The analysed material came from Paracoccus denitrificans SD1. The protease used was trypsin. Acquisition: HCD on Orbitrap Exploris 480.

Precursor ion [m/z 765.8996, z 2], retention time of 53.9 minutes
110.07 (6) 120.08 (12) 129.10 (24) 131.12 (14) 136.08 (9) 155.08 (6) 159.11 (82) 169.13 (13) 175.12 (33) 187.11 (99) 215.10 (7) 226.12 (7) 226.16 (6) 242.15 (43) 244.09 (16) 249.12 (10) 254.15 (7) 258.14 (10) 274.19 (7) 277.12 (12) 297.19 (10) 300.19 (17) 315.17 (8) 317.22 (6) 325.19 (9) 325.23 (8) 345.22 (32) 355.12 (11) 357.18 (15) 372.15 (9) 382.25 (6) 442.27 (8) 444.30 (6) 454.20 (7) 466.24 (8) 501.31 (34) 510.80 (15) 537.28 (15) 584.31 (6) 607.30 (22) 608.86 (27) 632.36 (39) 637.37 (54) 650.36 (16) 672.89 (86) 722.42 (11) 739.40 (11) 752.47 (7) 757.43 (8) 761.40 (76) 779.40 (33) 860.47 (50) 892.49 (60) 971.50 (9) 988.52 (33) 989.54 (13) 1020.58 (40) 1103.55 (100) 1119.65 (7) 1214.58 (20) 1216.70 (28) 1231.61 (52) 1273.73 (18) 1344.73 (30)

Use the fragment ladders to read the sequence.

The precursor has m/z 765.8996 and charge 2+, which gives a neutral mass of 1529.785 Da.

Here is the y series, read from the C-terminus and starting from water plus a proton (19.018):
y1 175.12: +156.10 = R
y2 274.19: +99.07 = V
y3 345.22: +71.03 = A
y4 444.30: +99.08 = V
y5 501.31: +57.01 = G
y6 632.36: +131.05 = M
y7 761.40: +129.04 = E
y8 860.47: +99.07 = V
y9 988.52: +128.05 = Q
y10 1103.55: +115.03 = D
y11 1231.61: +128.06 = Q
Interval from the last y ion to the full peptide (MH+): 299.18 = perhaps L/I + W (order unknown)

From the N-terminus, the b series, with one proton (1.007) as its origin:
b2 187.11: +186.10 = perhaps S + V (order unknown)
b3 300.19: +113.08 = L/I

Together the steps give [gap 186.10]LQDQVEMGVAVR, with each open stretch written as its mass. I and L are not distinguished.

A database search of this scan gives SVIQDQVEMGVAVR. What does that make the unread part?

SV weighs 186.100, for the gap of 186.10.
Peptide mass: 1529.787 Da (calculated).

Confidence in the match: 0.99
Peak identities:
a2 159.11
y1 175.12
b2 187.11
internal IQ 242.15
internal QD 244.09
y2 274.19
b3 300.19
y3 345.22
internal IQD 357.18
internal QDQ 372.15
y4 444.30
y5 501.31
y11-H2O++ 607.30
y6 632.36
y7 761.40
y8 860.47
y9-NH3 971.50
y9 988.52
y10 1103.55
y11-NH3 1214.58
y11 1231.61
Probable co-eluting peptide: SVAGPVKLELAQYR (2+), giving b3 258.14, b4 315.17, y3 466.24, y4 537.28, y5 650.36, b8 752.47, y6 779.40, y7 892.49, y8 1020.58, y9 1119.65, y10 1216.70